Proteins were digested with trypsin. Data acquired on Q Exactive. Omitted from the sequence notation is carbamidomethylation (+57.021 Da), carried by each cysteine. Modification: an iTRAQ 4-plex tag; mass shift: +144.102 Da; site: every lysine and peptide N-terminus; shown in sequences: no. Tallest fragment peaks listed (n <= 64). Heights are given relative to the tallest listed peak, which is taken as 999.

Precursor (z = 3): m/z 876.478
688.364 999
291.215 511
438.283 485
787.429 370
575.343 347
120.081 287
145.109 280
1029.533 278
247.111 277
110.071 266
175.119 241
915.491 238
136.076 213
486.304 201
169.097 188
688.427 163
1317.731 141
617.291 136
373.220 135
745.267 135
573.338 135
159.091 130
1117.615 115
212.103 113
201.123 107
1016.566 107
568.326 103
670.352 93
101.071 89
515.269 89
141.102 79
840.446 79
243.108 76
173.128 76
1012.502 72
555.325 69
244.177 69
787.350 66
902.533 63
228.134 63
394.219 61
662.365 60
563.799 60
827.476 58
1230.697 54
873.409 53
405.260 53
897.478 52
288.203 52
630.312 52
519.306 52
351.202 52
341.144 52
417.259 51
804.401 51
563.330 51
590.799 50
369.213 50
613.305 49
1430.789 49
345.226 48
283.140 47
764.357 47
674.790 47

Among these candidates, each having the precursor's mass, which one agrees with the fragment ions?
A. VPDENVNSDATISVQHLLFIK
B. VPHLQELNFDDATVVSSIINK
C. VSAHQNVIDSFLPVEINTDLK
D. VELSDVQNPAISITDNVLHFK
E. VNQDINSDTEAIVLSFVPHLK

It's D: VELSDVQNPAISITDNVLHFK. Matched b and y ions: 2 for A, 3 for B, 2 for C, 16 for D and 2 for E.

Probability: 0.99
Annotation:
m/z 688.364: b5
m/z 291.215: y1
m/z 438.283: y2
m/z 787.429: b6
m/z 575.343: y3
m/z 120.081: imm(F)
m/z 145.109: whole tag
m/z 1029.533: b8
m/z 110.071: imm(H)
m/z 915.491: b7
m/z 486.304: b3
m/z 169.097: int PA
m/z 688.427: y4
m/z 1317.731: y10
m/z 373.220: b2
m/z 573.338: b4
m/z 1117.615: y8
m/z 212.103: int NP
m/z 201.123: int LS
m/z 1016.566: y7
m/z 670.352: b5-H2O
m/z 101.071: imm(Q)
m/z 141.102: int PA-CO
m/z 243.108: int QN
m/z 173.128: int LS-CO
m/z 1012.502: b8-NH3
m/z 555.325: b4-H2O
m/z 244.177: b1
m/z 228.134: int VQ
m/z 1230.697: y9
m/z 897.478: b7-H2O
m/z 369.213: int PAIS
m/z 345.226: a2
m/z 283.140: int NPA